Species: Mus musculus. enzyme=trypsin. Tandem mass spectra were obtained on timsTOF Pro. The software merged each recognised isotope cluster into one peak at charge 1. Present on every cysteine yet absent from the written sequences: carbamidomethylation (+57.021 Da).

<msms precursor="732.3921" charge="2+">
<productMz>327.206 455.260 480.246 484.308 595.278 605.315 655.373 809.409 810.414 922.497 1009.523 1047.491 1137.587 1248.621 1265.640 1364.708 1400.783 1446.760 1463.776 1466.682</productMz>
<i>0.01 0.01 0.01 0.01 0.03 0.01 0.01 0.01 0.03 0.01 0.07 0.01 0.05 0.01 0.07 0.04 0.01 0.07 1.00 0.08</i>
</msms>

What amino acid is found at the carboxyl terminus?
K, that is, lysine.

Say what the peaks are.
b4 (327.206), b5 (455.260), y4 (480.246), y5 (595.278), b7 (655.373), y6 (809.409), y7 (922.497), y8 (1009.523), y9 (1137.587), y11-NH3 (1248.621), y11 (1265.640), y12 (1364.708), p (1463.776)

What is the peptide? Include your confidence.
VVGAQSLK[+86.0368]DM[+15.9949]VSK
Chance of being right: 0.90

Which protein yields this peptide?
6-phosphogluconate dehydrogenase, decarboxylating (Pgd, Q9DCD0), residues 52 to 64.

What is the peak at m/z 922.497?
Peak at m/z 922.497, assigned y7: the last 7 residues (LKDMVSK), charge 1+.

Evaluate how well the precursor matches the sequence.
-0.3 ppm, based on a calculated m/z of 732.3923.